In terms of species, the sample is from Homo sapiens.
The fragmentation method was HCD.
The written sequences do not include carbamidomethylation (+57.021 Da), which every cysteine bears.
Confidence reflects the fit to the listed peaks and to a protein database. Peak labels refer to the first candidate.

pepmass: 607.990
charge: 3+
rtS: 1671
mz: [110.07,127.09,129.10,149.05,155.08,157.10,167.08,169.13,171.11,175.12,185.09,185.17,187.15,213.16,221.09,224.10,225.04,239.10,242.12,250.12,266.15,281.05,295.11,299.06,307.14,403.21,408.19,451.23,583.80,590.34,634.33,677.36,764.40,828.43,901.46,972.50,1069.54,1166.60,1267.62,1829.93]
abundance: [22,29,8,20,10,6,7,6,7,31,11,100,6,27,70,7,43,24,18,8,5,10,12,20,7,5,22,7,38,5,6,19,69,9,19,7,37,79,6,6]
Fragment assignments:
ion	m/z
y1+	175.12
y6+	677.36
y7+	764.40
y8+	901.46
y8++	451.23
y9+	972.50
y10+	1069.54
y11+	1166.60
y11++	583.80
y12+	1267.62
y12++	634.33
b2+	213.16
a2+	185.17
int GP-CO	127.09
int GP	155.08
int PS-CO	157.10
int PS-H2O	167.08
int LG	171.11
int PS	185.09
int GPS-H2O	224.10
int GPS	242.12
int PPA	266.15
int PPAH	403.21
H immonium	110.07
Matches: {"VLGPSTTPPAHSSSNTIR": 0.99}
Mods: none | Calculated mass: 1820.9381 Da | Protein: Spindle assembly abnormal protein 6 homolog (SASS6, Q6UVJ0) | Residues: 489-506 | Order not fixed by the main ion series: V1-L2, G3-T6, S13-I17